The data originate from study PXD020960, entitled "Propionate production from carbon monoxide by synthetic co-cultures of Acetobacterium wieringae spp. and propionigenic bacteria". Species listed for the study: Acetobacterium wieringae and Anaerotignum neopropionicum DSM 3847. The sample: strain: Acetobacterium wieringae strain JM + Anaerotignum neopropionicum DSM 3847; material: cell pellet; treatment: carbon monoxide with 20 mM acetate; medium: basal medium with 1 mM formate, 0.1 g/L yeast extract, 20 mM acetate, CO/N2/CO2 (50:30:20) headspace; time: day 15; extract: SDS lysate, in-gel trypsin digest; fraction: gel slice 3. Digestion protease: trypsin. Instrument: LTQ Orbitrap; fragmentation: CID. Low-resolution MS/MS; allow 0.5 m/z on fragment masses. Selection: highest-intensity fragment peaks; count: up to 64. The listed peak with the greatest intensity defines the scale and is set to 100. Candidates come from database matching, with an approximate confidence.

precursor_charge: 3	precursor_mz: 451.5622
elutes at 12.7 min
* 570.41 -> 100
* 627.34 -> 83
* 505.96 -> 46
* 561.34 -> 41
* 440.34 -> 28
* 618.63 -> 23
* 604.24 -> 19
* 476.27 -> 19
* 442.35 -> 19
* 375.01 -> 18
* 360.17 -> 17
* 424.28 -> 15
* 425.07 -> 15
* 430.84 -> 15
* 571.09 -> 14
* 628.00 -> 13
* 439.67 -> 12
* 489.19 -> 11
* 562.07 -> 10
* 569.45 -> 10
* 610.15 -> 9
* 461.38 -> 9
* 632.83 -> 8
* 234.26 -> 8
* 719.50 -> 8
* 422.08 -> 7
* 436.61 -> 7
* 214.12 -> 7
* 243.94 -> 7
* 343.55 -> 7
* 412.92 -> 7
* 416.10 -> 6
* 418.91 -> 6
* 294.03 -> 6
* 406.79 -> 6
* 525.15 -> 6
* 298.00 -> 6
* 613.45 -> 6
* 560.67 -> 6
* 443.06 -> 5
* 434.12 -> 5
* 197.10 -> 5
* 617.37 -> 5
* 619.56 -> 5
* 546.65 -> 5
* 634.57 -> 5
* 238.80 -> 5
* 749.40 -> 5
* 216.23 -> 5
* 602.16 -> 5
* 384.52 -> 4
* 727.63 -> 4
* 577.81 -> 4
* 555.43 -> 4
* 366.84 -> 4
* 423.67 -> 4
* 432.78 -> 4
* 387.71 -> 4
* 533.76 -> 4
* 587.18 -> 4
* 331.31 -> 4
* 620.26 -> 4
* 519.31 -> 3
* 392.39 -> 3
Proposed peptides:
1. VNEYKN(+0.98)QIESK [near certain]
Mods: deamidation on N6
Molecular formula: C58H93N15O22
Calculated monoisotopic mass: 1351.6620 Da
Explained intensity: 51%
Backbone bonds with an ion: 8 of 10
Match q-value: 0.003
From protein: YtxH domain-containing protein (ACWI_25780, A0A1F2PGU6)
Position in protein: 75-85
Observed mass: 1351.665 Da
Residues whose order the peaks leave open: I8-E9, S10-K11
Fragment assignments: b2 = 214.12; y2 = 234.26; y6++ = 360.17; y7++ = 424.28; b7++ = 439.67; y4 = 476.27; b4-NH3 = 489.19; y8++ = 505.96; y9-H2O++ = 561.34; y9++ = 570.41; y5 = 604.24; y10++ = 627.34; y6 = 719.50; b6 = 749.40